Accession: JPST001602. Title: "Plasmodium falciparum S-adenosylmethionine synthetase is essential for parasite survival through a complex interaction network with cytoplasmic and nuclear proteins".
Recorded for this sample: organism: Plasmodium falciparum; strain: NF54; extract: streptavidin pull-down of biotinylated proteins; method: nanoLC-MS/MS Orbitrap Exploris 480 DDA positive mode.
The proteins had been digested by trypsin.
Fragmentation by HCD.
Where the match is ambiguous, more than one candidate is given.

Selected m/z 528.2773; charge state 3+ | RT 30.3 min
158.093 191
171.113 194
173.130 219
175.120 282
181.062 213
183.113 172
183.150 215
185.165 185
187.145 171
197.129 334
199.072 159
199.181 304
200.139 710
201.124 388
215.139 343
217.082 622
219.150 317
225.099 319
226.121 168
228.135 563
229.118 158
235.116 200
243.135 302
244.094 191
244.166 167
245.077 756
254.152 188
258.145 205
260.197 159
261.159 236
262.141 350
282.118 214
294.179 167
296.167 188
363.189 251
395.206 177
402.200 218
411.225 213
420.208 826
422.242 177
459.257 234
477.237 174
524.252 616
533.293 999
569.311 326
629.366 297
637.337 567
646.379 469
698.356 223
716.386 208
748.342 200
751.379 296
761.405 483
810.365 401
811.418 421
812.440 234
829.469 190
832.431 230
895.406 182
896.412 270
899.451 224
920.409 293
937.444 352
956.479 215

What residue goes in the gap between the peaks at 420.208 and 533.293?
They sit 113.085 apart, and that matches leucine or isoleucine (L/I) (residue mass 113.084).

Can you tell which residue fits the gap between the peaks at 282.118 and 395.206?
It works out to 113.088, which fits leucine or isoleucine (L/I) (residue mass 113.084).

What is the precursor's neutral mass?
From (m/z − 1.00728) × 3 we get 1581.810 Da.

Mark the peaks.
262.14 -> y2 +DK, 363.19 -> y3 +T, 420.21 -> y4 +G, 533.29 -> y5 +L, 646.38 -> y6 +I, 761.41 -> y7 +D, 832.43 -> y8 +A, 225.10 -> b2 +SH, 282.12 -> b3 +G, 395.21 -> b4 +L, 524.25 -> b5 +E, 637.34 -> b6 +L, 751.38 -> b7 +N, 937.44 -> b9 +AD, 402.20 -> y4-H2O, 258.15 -> y5-H2O^2+, 920.41 -> b9-NH3

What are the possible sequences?
SHGLELNADILGTDK (confidence 0.99)